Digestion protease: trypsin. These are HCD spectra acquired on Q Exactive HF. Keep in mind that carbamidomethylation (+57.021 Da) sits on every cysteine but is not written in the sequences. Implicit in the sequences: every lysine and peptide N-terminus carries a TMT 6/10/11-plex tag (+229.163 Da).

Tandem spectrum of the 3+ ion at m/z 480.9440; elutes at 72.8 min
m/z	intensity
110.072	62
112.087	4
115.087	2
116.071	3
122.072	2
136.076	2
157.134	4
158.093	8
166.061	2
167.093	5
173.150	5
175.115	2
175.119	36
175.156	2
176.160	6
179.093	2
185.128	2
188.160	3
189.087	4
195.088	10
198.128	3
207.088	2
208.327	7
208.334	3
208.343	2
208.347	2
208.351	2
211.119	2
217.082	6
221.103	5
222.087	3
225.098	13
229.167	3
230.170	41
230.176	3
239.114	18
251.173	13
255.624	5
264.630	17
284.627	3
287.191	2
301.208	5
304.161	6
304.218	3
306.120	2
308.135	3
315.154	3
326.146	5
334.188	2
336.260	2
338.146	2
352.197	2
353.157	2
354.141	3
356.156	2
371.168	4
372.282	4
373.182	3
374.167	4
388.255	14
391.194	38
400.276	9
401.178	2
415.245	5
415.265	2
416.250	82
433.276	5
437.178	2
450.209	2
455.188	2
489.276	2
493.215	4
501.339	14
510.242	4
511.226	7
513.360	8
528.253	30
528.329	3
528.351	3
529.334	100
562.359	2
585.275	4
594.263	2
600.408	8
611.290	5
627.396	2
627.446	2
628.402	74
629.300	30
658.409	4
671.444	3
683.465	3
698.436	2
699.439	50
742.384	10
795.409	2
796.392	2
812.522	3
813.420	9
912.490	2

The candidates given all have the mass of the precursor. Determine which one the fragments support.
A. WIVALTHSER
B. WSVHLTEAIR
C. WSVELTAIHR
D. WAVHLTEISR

A; WIVALTHSER.

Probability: 0.99
Assignments:
  529.334 b2
  416.250 b1
  628.402 b3
  110.072 Imm-H
  699.439 b4
  230.170 tag ion
  391.194 y3
  175.119 y1
  629.300 y5
  528.253 y4
  239.114 TH internal
  264.630 y4^2
  388.255 a1
  501.339 a2
  225.098 HS internal
  742.384 y6
  813.420 y7
  158.093 y1-17
  600.408 a3
  511.226 y4-17
  217.082 SE internal
  304.161 y2
  221.103 TH-18 internal
  326.146 THS internal
  611.290 y5-18
  255.624 y4-18^2
  189.087 SE-28 internal
  157.134 AL-28 internal
  112.087 Imm-R-17
  510.242 y4-18
  374.167 y3-17
  671.444 a4
  354.141 HSE internal
  812.522 b5
  308.135 THS-18 internal
  315.154 y5^2
  373.182 y3-18
  207.088 HS-18 internal
  795.409 y7-18
  912.490 y8
  211.119 TH-28 internal
  796.392 y7-17
  455.188 THSE internal
  185.128 AL internal
  352.197 LTH internal
  334.188 LTH-18 internal